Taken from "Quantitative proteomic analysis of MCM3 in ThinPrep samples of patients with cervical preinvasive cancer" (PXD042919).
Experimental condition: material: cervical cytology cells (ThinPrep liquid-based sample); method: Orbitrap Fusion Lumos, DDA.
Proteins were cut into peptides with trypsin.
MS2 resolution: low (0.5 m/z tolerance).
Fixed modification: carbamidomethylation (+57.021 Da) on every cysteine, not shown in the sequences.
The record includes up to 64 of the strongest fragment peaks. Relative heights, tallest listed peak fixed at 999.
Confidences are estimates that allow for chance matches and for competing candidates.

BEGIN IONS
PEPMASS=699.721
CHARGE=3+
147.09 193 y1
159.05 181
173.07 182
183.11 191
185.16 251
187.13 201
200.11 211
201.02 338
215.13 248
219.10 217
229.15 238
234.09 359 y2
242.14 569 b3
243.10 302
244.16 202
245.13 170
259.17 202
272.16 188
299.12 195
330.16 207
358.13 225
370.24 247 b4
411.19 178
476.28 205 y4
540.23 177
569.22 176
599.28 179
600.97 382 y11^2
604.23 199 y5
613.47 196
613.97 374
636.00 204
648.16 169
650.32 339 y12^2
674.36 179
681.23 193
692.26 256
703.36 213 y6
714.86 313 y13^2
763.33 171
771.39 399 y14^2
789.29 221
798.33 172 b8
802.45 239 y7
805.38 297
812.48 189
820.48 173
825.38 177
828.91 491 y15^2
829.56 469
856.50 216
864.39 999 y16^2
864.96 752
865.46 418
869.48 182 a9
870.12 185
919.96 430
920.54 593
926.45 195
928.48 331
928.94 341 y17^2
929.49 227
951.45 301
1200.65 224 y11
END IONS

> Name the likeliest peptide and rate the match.
1. AGLQADLEVAAQKVVQLESK | 0.99